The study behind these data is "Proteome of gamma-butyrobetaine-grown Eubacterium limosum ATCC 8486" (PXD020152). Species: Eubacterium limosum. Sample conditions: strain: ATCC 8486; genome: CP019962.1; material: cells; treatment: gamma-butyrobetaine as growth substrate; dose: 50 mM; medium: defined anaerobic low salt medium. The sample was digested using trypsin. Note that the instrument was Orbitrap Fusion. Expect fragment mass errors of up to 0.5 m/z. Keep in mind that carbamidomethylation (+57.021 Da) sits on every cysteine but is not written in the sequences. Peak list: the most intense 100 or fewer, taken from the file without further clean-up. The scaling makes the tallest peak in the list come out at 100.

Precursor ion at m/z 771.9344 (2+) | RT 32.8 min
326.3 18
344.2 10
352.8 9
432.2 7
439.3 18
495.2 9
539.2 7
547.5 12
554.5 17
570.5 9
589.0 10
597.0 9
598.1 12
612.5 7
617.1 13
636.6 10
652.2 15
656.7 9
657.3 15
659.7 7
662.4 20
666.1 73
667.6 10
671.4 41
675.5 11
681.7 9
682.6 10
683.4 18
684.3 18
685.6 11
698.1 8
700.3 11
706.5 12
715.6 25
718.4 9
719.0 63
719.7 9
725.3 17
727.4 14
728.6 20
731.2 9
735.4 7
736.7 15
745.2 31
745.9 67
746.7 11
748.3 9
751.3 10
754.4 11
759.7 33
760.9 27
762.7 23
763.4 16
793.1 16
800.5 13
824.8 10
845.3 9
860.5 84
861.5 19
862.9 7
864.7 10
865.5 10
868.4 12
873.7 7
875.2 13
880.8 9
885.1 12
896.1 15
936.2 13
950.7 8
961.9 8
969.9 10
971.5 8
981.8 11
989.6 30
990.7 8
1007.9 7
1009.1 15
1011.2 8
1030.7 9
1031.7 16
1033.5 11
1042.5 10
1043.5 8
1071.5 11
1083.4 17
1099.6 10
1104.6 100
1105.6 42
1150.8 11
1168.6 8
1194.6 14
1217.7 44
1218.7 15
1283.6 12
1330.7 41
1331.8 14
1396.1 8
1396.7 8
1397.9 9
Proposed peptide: VLLLDEPTSSLDLK
Confidence: 99%
Other contenders: n/a
Modifications: none | Formula: C69H119N15O24 | Calculated mass: 1541.8552 Da | Precursor error: -0.6 ppm | Intensity explained: 35% | Backbone bonds with an ion: 9 of 13 | Precursor neutral mass: 1541.854 Da | Order taken from the database: V1-L2, S9-L11, D12-L13
Assignments:
* 326.3 = b3+
* 439.3 = b4+
* 554.5 = b5+
* 662.4 = y6+
* 666.1 = y12++
* 683.4 = b6+
* 763.4 = y7+
* 860.5 = y8+
* 861.5 = y8+ isotope
* 989.6 = y9+
* 990.7 = y9+ isotope
* 1104.6 = y10+
* 1105.6 = y10+ isotope
* 1168.6 = b11+
* 1217.7 = y11+
* 1218.7 = y11+ isotope
* 1330.7 = y12+
* 1331.8 = y12+ isotope
* 1396.7 = b13+